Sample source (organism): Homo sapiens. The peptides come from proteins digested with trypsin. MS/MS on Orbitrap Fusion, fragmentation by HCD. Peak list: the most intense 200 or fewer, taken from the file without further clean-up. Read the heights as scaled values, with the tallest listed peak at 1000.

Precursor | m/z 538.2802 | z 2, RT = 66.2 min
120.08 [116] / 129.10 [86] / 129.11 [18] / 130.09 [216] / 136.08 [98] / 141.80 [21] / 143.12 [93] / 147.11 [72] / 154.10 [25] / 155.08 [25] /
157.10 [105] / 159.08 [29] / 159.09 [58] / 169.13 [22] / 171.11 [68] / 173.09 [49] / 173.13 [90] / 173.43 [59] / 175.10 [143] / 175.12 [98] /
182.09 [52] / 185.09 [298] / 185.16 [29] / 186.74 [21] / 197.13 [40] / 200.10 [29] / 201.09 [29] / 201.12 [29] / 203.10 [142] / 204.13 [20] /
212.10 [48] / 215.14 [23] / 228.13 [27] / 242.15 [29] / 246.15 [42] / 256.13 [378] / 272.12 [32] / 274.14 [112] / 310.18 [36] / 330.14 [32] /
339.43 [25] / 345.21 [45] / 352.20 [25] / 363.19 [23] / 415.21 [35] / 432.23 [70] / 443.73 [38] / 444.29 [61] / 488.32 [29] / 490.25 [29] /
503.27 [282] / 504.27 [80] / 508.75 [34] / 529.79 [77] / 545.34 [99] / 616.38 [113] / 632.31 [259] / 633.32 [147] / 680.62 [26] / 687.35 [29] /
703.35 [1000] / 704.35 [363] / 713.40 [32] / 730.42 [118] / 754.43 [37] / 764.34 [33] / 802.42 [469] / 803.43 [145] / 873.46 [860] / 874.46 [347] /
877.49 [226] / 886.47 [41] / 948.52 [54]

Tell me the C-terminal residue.
R = arginine.

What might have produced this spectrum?
TTAVAEAWAR
Match confidence: secure
Lower-ranked matches: nothing close

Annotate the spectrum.
143.12 (int AV-CO), 155.08 (int TA-H2O), 159.09 (Imm-W), 171.11 (int AV), 173.09 (int TA), 175.12 (y1), 185.09 (b2-H2O), 201.09 (int AE), 203.10 (b2), 242.15 (int AVA), 246.15 (y2), 256.13 (b3-H2O), 272.12 (int AEA), 274.14 (b3), 415.21 (y3-NH3), 432.23 (y3), 503.27 (y4), 504.27 (y4+i), 632.31 (y5), 633.32 (y5+i), 703.35 (y6), 704.35 (y6+i), 802.42 (y7), 803.43 (y7+i), 873.46 (y8), 874.46 (y8+i)

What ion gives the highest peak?
The signal at m/z 703.35 is annotated y6: the last 6 residues (AEAWAR), charge 1+.

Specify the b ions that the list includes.
b2 and b3.

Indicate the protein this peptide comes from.
Tubulin alpha-1C chain (TUBA1C, Q9BQE3), residues 381 to 390.

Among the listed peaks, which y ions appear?
y1, y2, y3, y4, y5, y6, y7 and y8.